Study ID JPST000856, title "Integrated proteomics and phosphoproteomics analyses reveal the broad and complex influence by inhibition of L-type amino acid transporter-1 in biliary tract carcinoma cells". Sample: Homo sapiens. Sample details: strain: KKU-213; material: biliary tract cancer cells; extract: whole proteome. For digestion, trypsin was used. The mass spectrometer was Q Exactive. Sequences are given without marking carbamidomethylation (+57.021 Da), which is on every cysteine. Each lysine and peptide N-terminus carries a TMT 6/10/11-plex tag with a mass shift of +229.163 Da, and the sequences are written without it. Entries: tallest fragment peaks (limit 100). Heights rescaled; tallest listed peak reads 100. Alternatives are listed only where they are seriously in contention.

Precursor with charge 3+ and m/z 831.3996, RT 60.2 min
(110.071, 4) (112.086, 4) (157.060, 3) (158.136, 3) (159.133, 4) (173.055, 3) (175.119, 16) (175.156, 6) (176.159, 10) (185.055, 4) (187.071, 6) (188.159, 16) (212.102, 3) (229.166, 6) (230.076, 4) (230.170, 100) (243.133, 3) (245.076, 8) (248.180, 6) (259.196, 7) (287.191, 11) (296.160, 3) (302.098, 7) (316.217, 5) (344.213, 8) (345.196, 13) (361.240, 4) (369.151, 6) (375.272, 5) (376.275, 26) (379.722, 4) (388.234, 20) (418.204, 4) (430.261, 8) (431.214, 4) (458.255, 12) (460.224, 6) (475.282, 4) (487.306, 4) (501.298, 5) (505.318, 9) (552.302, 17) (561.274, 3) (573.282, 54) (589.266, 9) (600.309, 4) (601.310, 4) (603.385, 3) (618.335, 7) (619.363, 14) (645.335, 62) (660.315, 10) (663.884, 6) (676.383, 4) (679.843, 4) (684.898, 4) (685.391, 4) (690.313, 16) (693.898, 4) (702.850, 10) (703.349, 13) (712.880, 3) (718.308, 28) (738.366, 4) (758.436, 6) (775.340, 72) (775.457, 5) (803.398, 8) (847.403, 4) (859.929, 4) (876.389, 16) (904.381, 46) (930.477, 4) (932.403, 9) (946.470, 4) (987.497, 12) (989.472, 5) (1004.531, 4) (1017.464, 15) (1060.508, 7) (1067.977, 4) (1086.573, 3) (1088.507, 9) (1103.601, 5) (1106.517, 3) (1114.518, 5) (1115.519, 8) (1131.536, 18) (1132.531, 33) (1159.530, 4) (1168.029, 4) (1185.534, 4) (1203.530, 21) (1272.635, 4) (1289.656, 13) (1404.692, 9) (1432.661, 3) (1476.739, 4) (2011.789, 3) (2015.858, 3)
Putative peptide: GGNDSDELAN(deam)GEVGGDRNEK
Match confidence: 0.99
Formula: C94[13C]8H164N28[15N]2O42
Precursor mass error: -2.4 ppm
Matched intensity: 66%
Bond coverage: 16 of 19
Taxon: Homo sapiens
Neutral mass: 2491.177 Da
Annotated peaks: 112.086 -> imm. R-NH3, 173.055 -> int N(deam)G, 187.071 -> int AN(deam), 230.076 -> int ND, 230.170 -> cleaved tag, 243.133 -> int EL, 245.076 -> int DE, 259.196 -> a1, 287.191 -> b1, 302.098 -> int N(deam)GE, 316.217 -> a2, 344.213 -> b2, 376.275 -> y1, 379.722 -> y4-NH3^2+, 388.234 -> y4^2+, 430.261 -> a3, 458.255 -> b3, 487.306 -> y2-H2O, 505.318 -> y2, 552.302 -> y8^2+, 573.282 -> b4, 619.363 -> y3, 645.335 -> y10^2+, 660.315 -> b5, 702.850 -> y11^2+, 703.349 -> y11^2+ isotope, 738.366 -> y12^2+, 758.436 -> y4-NH3, 775.340 -> b6, 775.457 -> y4, 876.389 -> a7, 904.381 -> b7, 930.477 -> y6-NH3, 987.497 -> y7-NH3, 989.472 -> a8, 1004.531 -> y7, 1017.464 -> b8, 1060.508 -> a9, 1086.573 -> y8-NH3, 1088.507 -> b9, 1103.601 -> y8, 1203.530 -> b10, 1272.635 -> y10-NH3, 1289.656 -> y10, 1404.692 -> y11